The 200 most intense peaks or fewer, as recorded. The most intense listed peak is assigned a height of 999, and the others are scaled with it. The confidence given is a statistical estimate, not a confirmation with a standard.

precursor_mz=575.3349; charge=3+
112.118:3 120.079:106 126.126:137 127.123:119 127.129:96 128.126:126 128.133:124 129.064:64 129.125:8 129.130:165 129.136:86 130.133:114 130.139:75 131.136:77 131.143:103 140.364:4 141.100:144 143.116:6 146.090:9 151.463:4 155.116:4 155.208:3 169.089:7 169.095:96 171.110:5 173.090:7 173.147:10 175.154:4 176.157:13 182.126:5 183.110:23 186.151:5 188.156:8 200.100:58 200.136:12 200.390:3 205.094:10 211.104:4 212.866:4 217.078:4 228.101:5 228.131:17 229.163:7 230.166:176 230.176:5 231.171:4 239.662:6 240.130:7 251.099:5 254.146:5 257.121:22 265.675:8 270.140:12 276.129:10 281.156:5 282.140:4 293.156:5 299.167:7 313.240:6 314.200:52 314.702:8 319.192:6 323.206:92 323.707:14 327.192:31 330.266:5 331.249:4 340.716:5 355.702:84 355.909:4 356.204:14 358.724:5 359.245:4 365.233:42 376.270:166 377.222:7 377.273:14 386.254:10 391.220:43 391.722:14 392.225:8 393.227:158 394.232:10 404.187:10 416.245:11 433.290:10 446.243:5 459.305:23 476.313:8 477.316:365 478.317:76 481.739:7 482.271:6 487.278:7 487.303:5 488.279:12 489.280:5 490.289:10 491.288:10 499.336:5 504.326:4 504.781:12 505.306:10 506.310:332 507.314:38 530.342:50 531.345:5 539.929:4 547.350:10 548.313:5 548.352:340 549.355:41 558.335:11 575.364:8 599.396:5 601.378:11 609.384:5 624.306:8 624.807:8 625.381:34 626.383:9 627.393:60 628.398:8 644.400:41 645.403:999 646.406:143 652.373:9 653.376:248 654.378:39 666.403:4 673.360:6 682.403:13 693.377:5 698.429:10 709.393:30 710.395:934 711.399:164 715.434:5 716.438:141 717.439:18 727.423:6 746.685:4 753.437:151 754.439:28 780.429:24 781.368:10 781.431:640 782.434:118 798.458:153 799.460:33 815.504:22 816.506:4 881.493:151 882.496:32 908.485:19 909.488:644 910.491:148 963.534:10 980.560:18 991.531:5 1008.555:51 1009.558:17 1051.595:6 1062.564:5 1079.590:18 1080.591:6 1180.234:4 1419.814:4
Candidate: [TMT6plex]-YIFGAQVAPATK[TMT6plex] - almost certain, 99%
Elemental formula: C76[13C]8H132N16[15N]2O20
Theoretical neutral mass: 1723.0074 Da
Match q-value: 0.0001
Taxon: Mus musculus
Precursor neutral mass: 1722.983 Da
Stretches of unproven order: none
Fragment assignments:
645.403 → y4
710.395 → b4
909.488 → b6
781.431 → b5
477.316 → y2
548.352 → y3
506.310 → b2
653.376 → b3
230.166 → whole tag
376.270 → y1
129.130 → reporter ion
711.399 → b4 isotope
393.227 → b1
753.437 → a5
881.493 → a6
910.491 → b6 isotope
141.100 → internal AP-CO
646.406 → y4 isotope
716.438 → y5
126.126 → reporter ion
128.126 → reporter ion
128.133 → reporter ion
127.123 → reporter ion
782.434 → b5 isotope
130.133 → reporter ion
120.079 → immonium F
131.143 → reporter ion
169.095 → internal AP
127.129 → reporter ion
323.206 → y4^2
129.136 → reporter ion
131.136 → reporter ion
478.317 → y2 isotope
130.139 → reporter ion
129.064 → internal GA
627.393 → y4-H2O
200.100 → internal AQ
314.200 → y4-H2O^2
1008.555 → b7
530.342 → y3-H2O
365.233 → a1
549.355 → y3 isotope
654.378 → b3 isotope
507.314 → b2 isotope
625.381 → a3
882.496 → a6 isotope
754.439 → a5 isotope
459.305 → y2-H2O
257.121 → internal GAQ
815.504 → y6
717.439 → y5 isotope
980.560 → a7
1079.590 → b8
228.131 → internal QV
1009.558 → b7 isotope
377.273 → y1 isotope
323.707 → y4^2 isotope
682.403 → a4
200.136 → internal QV-CO
270.140 → internal PAT
698.429 → y5-H2O
205.094 → internal FG
276.129 → internal FGA
394.232 → b1 isotope
404.187 → internal FGAQ
626.383 → a3 isotope
265.675 → y3-H2O^2
314.702 → y4-H2O^2 isotope
628.398 → y4-H2O isotope
129.125 → reporter ion
240.130 → internal APA
299.167 → internal AQV
173.090 → internal AT
143.116 → internal VA-CO
1051.595 → a8
1080.591 → b8 isotope
358.724 → y5^2
1062.564 → b8-NH3
531.345 → y3-H2O isotope
991.531 → b7-NH3
171.110 → internal VA
816.506 → y6 isotope
359.245 → y1-NH3
231.171 → whole tag isotope

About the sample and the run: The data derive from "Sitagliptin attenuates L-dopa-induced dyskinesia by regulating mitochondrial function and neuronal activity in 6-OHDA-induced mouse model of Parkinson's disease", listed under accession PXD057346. Organism: Mus musculus. Conditions of this sample: run type: fraction series; material: striatum; mixed conditions: vehicle + L-dopa and sitagliptin + L-dopa; fraction: fraction 01. Proteins were cut into peptides with trypsin. The spectra come from Orbitrap Exploris 240, and fragmentation was by HCD.